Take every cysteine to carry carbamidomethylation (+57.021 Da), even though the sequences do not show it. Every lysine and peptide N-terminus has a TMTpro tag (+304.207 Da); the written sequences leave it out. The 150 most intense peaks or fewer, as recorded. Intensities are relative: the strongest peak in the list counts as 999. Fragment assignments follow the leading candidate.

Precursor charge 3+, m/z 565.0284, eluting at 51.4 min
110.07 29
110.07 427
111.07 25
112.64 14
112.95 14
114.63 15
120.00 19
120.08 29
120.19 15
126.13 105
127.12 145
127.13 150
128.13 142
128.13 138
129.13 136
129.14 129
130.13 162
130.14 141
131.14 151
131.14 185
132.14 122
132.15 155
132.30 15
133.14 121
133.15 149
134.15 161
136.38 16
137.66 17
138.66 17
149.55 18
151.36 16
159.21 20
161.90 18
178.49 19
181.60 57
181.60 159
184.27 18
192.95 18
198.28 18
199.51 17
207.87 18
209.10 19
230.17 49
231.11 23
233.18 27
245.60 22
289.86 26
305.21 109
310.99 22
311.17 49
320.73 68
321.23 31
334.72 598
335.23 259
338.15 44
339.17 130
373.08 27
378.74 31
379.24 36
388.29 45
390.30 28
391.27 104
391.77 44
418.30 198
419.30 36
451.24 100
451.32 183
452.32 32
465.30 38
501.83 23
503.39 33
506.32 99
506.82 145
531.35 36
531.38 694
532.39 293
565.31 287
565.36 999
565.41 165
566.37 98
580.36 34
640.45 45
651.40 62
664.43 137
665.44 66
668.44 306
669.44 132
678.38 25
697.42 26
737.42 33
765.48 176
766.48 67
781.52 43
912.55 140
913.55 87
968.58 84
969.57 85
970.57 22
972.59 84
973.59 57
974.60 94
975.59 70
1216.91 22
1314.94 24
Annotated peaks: H immonium (110.07) | H immonium iso1 (111.07) | F immonium (120.08) | reporter ion (126.13) | reporter ion (127.12) | reporter ion (127.13) | reporter ion (128.13) | reporter ion (128.13) | reporter ion (129.13) | reporter ion (129.14) | reporter ion (130.13) | reporter ion (130.14) | reporter ion (131.14) | reporter ion (131.14) | reporter ion (132.14) | reporter ion (132.15) | reporter ion (133.14) | reporter ion (133.15) | reporter ion (134.15) | tag ion (305.21) | b3 2+ (334.72) | b3 2+ iso1 (335.23) | a1 (390.30) | b4 2+ (391.27) | b4 2+ iso1 (391.77) | b1 (418.30) | b1 iso1 (419.30) | y1 (451.32) | y1 iso1 (452.32) | a2 (503.39) | b6-H2O 2+ (506.32) | b2 (531.38) | b2 iso1 (532.39) | a3 (640.45) | y3 (664.43) | y3 iso1 (665.44) | b3 (668.44) | b3 iso1 (669.44) | y4 (765.48) | y4 iso1 (766.48) | b4 (781.52) | y5 (912.55) | y5 iso1 (913.55)
Best match: LLHIFTVNK - very strong
Molecular formula: C68[13C]14H135N15[15N]4O18 | Calculated mass: 1692.0584 Da | Precursor error: +3.0 ppm | Backbone bonds with an ion: 7 of 8 | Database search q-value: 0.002 | Organism: Mus musculus | Measured neutral mass: 1692.063 Da | Order taken from the database: V7-N8

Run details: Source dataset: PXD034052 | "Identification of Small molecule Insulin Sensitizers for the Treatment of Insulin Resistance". The analysed material came from Mus musculus. Sample details: multiplex: pooled TMTpro-16plex channels of mixed experimental conditions. Enzyme used for proteolysis: trypsin. MS instrument: Orbitrap Eclipse | fragmentation: HCD.